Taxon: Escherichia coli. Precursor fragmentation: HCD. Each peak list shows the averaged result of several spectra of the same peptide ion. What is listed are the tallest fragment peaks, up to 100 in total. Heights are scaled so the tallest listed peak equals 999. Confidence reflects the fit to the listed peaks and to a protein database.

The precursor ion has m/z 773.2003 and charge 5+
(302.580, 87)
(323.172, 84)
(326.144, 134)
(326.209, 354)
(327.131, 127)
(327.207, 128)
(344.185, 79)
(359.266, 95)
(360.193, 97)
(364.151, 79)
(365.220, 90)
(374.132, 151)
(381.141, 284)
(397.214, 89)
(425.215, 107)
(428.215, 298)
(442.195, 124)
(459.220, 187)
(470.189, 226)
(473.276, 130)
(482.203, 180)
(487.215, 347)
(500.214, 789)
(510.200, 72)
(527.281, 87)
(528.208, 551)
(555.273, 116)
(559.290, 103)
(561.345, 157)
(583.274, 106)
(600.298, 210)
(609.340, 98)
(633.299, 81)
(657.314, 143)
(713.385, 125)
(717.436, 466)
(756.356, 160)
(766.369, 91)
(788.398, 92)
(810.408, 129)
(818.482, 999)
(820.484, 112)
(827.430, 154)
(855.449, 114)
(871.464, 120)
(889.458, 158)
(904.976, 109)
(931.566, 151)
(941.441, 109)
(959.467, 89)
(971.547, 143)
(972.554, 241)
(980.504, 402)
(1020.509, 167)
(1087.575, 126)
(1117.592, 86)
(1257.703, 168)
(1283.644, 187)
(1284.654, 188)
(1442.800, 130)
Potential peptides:
1. SGDNIILNMPNNVTFDSSSATLKPAGANTLTGVAMVLK 90%
Mods: none | Chemical formula: C166H277N45O56S2 | Intensity explained: 40% | Bonds covered: 11 of 37 | Protein: Probable lipoprotein YiaD (yiaD, P37665) | Protein positions: 102-139 | Residues whose order the peaks leave open: S1-N4, M9-K23, P24-T29, G32-V33, A34-M35, V36-K38
What each peak is: 359.266: y3; 561.345: y5; 717.436: y7; 818.482: y8; 931.566: y9; 1442.800: y15; 374.132: b4; 487.215: b5; 600.298: b6; 713.385: b7; 827.430: b8; 473.276: y4-NH3; 1257.703: y13-NH3; 470.189: b5-NH3; 583.274: b6-NH3; 810.408: b8-NH3; 941.441: b9-NH3; 459.220: a5; 326.144: internal-PNN; 364.151: internal-TFD; 425.215: internal-PNNV